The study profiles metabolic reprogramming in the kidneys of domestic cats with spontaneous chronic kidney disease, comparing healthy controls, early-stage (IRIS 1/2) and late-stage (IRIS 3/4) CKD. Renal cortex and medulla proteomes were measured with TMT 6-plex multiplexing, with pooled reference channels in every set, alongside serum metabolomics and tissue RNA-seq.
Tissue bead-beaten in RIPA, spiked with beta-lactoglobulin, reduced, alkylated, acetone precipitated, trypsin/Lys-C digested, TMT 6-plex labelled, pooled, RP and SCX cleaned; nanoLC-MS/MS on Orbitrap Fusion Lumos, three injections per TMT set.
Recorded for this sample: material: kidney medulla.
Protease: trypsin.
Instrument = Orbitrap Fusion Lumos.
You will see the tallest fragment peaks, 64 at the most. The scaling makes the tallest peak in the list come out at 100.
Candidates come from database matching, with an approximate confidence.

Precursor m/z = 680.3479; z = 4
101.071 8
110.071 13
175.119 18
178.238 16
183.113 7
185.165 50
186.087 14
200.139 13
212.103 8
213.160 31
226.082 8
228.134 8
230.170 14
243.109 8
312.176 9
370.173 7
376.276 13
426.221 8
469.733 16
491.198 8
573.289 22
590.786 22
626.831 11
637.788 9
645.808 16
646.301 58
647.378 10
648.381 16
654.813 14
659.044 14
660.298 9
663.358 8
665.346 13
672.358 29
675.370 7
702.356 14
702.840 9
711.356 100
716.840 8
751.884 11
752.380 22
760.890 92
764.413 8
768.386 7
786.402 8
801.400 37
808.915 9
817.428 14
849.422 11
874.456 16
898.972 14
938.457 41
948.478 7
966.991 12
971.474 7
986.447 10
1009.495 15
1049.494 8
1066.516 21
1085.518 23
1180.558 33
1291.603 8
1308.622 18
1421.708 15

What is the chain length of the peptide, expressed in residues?
Residue count: 26.

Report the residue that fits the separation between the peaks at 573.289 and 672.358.
Delta = 99.069; match: valine (V) (residue mass 99.068).

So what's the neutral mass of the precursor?
2717.362 Da, calculated as (m/z − 1.00728) × 4.

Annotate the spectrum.
imm. Q: 101.071
imm. H: 110.071
y1: 175.119
a2: 185.165
GQ internal: 186.087
NI-CO internal: 200.139
b2: 213.160
NI internal: 228.134
QN internal: 243.109
y2: 312.176
y3: 426.221
y7++: 469.733
y4: 573.289
y10++: 590.786
y11-H2O++: 645.808
y11-NH3++: 646.301
y11++: 654.813
y5: 672.358
y12-H2O++: 702.356
y12-NH3++: 702.840
y12++: 711.356
y13-H2O++: 751.884
y13-NH3++: 752.380
y13++: 760.890
b9-H2O: 768.386
b9: 786.402
y6: 801.400
y14-NH3++: 808.915
y14++: 817.428
y15++: 874.456
y7: 938.457
y17++: 966.991
b11: 971.474
y8: 1009.495
y9-NH3: 1049.494
y9: 1066.516
b12: 1085.518
y10: 1180.558
y11-NH3: 1291.603
y11: 1308.622
y12: 1421.708

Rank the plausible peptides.
VLGTAGTGEGQNIVLQNGAHEVFNHR
Certainty: almost certain
Runners-up: nothing close

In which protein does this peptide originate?
Enoyl reductase (ER) domain-containing protein (CRYZ, A0ABI7XTE9), residues 197 to 222.